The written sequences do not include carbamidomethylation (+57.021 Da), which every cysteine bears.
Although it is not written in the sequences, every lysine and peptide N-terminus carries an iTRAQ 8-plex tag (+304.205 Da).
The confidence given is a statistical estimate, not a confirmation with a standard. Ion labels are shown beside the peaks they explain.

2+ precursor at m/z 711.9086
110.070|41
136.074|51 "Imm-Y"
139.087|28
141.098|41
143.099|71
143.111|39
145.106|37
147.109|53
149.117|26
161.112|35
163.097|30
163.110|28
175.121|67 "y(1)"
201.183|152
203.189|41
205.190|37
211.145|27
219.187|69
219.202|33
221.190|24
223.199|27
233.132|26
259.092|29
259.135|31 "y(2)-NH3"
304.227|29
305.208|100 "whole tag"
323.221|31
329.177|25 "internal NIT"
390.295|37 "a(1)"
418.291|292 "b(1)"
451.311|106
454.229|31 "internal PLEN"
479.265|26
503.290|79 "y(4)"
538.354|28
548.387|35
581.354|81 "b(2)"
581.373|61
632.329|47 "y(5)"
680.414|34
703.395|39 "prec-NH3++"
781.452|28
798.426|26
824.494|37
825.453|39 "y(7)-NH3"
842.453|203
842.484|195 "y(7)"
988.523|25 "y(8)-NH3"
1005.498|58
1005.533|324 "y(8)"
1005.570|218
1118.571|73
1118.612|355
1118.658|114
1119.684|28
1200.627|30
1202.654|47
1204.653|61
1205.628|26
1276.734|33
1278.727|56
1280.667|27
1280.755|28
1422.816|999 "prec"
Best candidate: IYPLENITR, 99%
Mods: only the fixed ones
Calculated mass: 1421.8185 Da
Precursor error: -11.1 ppm
Matched intensity: 48%
Cleavages seen: 5 of 8
Residues the ladder does not order: P3-L4, N6-T8

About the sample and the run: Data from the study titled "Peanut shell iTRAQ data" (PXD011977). Source organism: Arachis hypogaea. Conditions of this sample: run type: fraction series; material: shell; extract: high-pH reversed-phase peptide fraction; itraq channels: mixed treatment conditions. Peptides were produced with trypsin as the protease. Data acquired on TripleTOF 5600.